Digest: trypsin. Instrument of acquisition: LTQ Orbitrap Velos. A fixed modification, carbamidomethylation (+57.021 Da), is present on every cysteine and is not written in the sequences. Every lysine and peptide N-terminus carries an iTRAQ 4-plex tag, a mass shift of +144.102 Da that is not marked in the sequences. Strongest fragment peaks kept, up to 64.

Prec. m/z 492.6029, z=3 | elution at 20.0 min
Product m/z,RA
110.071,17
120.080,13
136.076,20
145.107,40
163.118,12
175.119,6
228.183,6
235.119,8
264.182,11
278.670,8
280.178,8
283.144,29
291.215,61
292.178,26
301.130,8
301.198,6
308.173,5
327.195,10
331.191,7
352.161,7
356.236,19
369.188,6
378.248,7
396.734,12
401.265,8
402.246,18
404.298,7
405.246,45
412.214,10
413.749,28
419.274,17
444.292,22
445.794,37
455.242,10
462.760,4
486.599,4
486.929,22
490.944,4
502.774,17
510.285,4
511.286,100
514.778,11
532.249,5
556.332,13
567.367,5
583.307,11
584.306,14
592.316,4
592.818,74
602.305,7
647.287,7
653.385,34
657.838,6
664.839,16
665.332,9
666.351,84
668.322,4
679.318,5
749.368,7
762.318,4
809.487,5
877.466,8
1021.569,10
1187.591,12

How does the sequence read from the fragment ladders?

At charge 3+, a precursor m/z of 492.6029 gives a neutral mass of 1474.787 Da.

y ladder, read from the C-terminal end, beginning with water plus a proton (19.018):
y1 291.215: +272.197 = K(+144.10)
y2 419.274: +128.059 = Q
y3 556.332: +137.058 = H
y4 653.385: +97.053 = P
y5 809.487: +156.102 = R
y7 1021.569: +212.082 = possibly D + P
Taking the last y ion from MH+ leaves 454.23 = possibly F + Y, after taking off the terminal +144.10

Reading from the N-terminal end, the b series starts at a proton (1.007):
b1 292.178: +291.171 = F with the terminal +144.10
b2 455.242: +163.064 = Y

Putting the steps together: FY[212.082]RPHQK. This is not a full sequence.

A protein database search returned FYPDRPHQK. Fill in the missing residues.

PD weighs 212.080, for the gap of 212.082.
The peptide's calculated mass is 1474.792 Da.

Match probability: 0.99
Marked peaks:
511.286,y7++
592.818,y8++
291.215,y1
405.246,y5++
145.107,whole tag
653.385,y4
292.178,b1
486.929,prec-NH3+++
136.076,immonium Y
402.246,y2-NH3
110.071,immonium H
502.774,y7-NH3++
419.274,y2
556.332,y3
120.080,immonium F
396.734,y5-NH3++
264.182,a1
455.242,b2
327.195,y4++
412.214,b5++
1021.569,y7
235.119,int(PH)
278.670,y3++
401.265,y2-H2O
369.188,int(PDR)
532.249,int(YPDR)
809.487,y5
486.599,prec-H2O+++
462.760,y6++